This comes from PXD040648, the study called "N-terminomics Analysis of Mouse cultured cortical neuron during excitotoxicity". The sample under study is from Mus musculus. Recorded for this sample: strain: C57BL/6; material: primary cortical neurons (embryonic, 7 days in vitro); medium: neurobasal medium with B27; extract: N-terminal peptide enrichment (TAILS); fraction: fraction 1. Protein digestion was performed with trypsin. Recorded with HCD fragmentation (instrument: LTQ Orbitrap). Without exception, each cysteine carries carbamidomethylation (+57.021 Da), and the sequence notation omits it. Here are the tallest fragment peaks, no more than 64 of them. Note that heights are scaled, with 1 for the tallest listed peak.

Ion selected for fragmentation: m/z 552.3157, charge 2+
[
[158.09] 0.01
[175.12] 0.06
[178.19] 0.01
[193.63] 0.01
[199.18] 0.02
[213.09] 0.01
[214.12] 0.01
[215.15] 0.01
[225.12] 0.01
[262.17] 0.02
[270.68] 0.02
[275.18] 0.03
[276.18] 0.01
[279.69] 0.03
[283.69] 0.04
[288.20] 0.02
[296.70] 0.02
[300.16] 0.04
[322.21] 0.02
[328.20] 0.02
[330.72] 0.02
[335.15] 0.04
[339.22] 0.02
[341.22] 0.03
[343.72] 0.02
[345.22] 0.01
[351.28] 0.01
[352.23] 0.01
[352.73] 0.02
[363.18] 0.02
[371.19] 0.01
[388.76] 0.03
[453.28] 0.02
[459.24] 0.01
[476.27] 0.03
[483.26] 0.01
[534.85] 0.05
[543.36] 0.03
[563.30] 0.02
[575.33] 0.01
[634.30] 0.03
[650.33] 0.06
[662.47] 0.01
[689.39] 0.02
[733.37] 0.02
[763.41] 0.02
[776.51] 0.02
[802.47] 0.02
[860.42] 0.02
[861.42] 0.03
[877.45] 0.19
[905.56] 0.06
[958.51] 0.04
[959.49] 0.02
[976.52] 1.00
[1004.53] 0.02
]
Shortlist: {"[Dimethyl]-VVNISSMLGR": 0.90}
Mods: dimethylation on the N-terminus
Elemental formula: C47H86N14O14S
Intensity explained: 64%
Protein: D-beta-hydroxybutyrate dehydrogenase, mitochondrial (Bdh1, Q80XN0)
Taxon: Mus musculus
Marked peaks:
| m/z | ion |
|---|---|
| 175.12 | y1 +R |
| 345.22 | y3 +LG |
| 476.27 | y4 +M |
| 563.30 | y5 +S |
| 650.33 | y6 +S |
| 763.41 | y7 +I |
| 877.45 | y8 +N |
| 976.52 | y9 +V |
| 341.22 | b3 +[Dimethyl]-VVN |
| 158.09 | y1-NH3 |
| 328.20 | y3-NH3 |
| 459.24 | y4-NH3 |
| 860.42 | y8-NH3 |
| 958.51 | y9-H2O |
| 959.49 | y9-NH3 |
| 199.18 | a2 |
| 214.12 | int. VN |